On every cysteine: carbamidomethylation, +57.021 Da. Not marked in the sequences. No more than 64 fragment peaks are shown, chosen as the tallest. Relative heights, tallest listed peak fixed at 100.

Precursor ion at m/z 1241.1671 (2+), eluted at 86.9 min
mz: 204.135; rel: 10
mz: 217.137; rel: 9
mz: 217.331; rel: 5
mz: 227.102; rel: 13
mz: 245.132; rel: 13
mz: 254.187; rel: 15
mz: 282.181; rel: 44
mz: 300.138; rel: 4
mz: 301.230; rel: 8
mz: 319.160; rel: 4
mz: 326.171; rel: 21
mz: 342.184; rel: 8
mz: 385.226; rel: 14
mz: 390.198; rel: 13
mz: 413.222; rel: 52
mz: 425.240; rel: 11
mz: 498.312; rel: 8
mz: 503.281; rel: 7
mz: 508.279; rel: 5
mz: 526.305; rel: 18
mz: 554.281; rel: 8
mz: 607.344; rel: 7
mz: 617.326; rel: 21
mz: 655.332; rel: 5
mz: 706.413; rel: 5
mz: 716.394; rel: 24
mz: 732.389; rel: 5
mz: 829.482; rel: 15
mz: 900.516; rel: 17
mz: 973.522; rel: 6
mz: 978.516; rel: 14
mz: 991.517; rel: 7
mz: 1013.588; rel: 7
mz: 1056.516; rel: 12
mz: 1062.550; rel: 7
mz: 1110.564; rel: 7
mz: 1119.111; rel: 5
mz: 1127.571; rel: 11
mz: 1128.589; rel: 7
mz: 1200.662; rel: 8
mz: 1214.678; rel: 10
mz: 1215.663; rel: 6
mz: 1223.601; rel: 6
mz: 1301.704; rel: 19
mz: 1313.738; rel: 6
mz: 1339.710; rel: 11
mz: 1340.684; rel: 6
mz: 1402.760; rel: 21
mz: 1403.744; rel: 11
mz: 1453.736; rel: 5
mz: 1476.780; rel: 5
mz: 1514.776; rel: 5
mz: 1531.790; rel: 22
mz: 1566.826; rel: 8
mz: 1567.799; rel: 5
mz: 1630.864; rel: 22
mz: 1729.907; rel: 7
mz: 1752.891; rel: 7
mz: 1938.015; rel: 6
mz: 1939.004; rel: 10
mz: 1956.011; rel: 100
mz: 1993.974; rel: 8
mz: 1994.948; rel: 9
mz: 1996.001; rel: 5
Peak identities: 204.135 is y2+, 319.160 is y3+, 390.198 is y4+, 503.281 is y5+, 617.326 is y6+, 716.394 is y7+, 829.482 is y8+, 900.516 is y9+, 1013.588 is y10+, 1214.678 is y12+, 1301.704 is y13+, 1402.760 is y14+, 1531.790 is y15+, 1630.864 is y16+, 1729.907 is y17+, 1956.011 is y19+, 978.516 is y19++, 1119.111 is y22++, 245.132 is b2+, 342.184 is b3+, 413.222 is b4+, 526.305 is b5+, 1514.776 is y15-NH3+, 1938.015 is y19-H2O+, 1939.004 is y19-NH3+, 217.137 is a2+, 385.226 is a4+, 498.312 is a5+, 227.102 is internal PE, 282.181 is internal IPA, 326.171 is internal PEV, 425.240 is internal PEVV, 508.279 is internal PAIPE, 554.281 is internal PEVVE, 607.344 is internal PAIPEV, 655.332 is internal PEVVET
Peptide call: MIPAIPEVVETSSNLAIVNIADGK
How sure: 99%
Modified residues: none | Mass error: +0.0 ppm | Matched intensity: 74% | Cleavages seen: 19 of 23 | Source protein: Cytosol non-specific dipeptidase (pepD, D8DT68) | Position in protein: 334-357 | Taxon: Segatella baroniae | Observed mass: 2480.320 Da | Order not fixed by the main ion series: M1-I2, P6-E7, S13-N14, G23-K24

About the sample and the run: The origin of the sample is Segatella baroniae B14. Conditions of this sample: strain: B14; material: cells; medium: M2-B. Proteolysis: trypsin. The fragmentation method was HCD, and the measurements were made on Q Exactive HF.